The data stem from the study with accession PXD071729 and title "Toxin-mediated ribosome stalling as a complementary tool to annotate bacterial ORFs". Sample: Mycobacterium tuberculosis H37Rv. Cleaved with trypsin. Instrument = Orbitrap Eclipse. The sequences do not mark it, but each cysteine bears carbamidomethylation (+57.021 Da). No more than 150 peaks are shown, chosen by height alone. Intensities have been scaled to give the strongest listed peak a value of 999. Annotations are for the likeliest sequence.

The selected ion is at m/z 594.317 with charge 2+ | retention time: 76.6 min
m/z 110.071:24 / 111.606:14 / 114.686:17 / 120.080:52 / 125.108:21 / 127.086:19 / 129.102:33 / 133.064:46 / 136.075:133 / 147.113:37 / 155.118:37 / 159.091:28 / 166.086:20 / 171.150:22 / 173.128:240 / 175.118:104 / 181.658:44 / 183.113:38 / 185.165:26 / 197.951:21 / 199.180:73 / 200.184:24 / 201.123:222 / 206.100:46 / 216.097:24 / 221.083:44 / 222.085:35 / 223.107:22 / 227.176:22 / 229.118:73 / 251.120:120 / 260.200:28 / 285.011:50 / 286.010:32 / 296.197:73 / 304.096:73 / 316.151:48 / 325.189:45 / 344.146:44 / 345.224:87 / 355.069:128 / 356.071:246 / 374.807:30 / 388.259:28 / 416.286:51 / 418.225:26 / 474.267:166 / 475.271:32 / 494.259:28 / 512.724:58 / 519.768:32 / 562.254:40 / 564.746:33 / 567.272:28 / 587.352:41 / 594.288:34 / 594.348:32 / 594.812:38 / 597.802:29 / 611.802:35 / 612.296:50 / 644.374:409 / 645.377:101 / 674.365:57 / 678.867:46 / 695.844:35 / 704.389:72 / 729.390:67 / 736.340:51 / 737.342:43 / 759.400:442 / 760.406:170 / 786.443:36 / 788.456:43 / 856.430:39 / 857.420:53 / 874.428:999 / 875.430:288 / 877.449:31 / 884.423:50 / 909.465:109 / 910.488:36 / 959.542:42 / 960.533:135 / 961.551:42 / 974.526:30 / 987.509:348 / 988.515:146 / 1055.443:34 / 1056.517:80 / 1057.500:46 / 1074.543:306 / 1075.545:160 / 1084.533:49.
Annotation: 173.128 a2+, 175.118 y1+, 183.113 b2-H2O+, 201.123 b2+, 229.118 internal ID, 296.197 b3-H2O+, 316.151 internal SID, 344.146 internal IDD, 345.224 y3+, 474.267 y4+, 475.271 y4+ 13C, 494.259 y9++, 587.352 y5+, 644.374 y6+, 645.377 y6+ 13C, 759.400 y7+, 760.406 y7+ 13C, 874.428 y8+, 875.430 y8+ 13C, 987.509 y9+, 988.515 y9+ 13C, 1074.543 y10+, 1075.545 y10+ 13C
Interpretation: LSIDDGIEAVR
Conf.: confident
PTMs: none; Calculated monoisotopic mass: 1186.6194 Da; Share of listed intensity explained: 57%; Bonds covered: 9 of 10; Species: Mycobacterium tuberculosis; Order taken from the database: A9-V10